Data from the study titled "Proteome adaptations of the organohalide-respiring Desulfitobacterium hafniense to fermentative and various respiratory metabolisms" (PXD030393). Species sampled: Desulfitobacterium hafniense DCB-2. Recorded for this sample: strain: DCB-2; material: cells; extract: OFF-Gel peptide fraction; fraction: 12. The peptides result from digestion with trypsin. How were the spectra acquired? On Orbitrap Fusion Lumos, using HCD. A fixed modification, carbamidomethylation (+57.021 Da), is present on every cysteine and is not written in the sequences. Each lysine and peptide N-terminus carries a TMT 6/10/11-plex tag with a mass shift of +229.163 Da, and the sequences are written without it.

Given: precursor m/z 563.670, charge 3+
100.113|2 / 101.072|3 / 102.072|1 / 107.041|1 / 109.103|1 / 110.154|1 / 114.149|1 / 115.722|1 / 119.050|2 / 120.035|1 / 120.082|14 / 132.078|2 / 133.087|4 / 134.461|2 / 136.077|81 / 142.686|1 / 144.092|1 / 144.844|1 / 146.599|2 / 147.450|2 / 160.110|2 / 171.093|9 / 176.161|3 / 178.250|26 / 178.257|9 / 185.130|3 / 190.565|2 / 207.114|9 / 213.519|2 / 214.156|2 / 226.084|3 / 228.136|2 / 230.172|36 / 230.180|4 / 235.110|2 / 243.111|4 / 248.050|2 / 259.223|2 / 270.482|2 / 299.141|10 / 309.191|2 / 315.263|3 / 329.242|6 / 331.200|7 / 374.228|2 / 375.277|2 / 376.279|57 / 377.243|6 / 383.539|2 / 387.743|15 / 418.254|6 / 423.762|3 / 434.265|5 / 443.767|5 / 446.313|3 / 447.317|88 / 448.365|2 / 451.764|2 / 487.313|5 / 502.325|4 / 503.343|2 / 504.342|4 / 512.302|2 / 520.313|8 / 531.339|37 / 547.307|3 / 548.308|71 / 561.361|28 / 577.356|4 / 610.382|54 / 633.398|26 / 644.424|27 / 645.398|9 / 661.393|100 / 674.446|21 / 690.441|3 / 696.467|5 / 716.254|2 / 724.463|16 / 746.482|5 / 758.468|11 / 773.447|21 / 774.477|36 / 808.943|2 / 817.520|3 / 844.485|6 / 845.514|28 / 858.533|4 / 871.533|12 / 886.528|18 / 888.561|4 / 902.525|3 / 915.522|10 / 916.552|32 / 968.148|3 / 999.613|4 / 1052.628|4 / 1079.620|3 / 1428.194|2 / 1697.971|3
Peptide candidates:
  FGNILAAYYAK (almost certain)
PTMs: only the fixed ones
Elemental formula: C76[13C]8H127N15[15N]2O19
Intensity explained: 63%
Bond coverage: 10 of 10
Organism: Desulfitobacterium hafniense
Peptide ends: one end was not made by the enzyme
Order not shown by the fragments: none
Peaks accounted for: 376.279 (y1), 447.317 (y2), 610.382 (y3), 773.447 (y4), 844.485 (y5), 915.522 (y6), 377.243 (b1), 434.265 (b2), 548.308 (b3), 661.393 (b4), 774.477 (b5), 845.514 (b6), 916.552 (b7), 1079.620 (b8), 520.313 (a3), 633.398 (a4), 746.482 (a5), 817.520 (a6), 888.561 (a7), 185.130 (int(LA)), 207.114 (int(AY-CO)), 228.136 (int(NI)), 235.110 (int(AY)), 120.082 (Imm-F), 136.077 (Imm-Y), 230.172 (cleaved tag)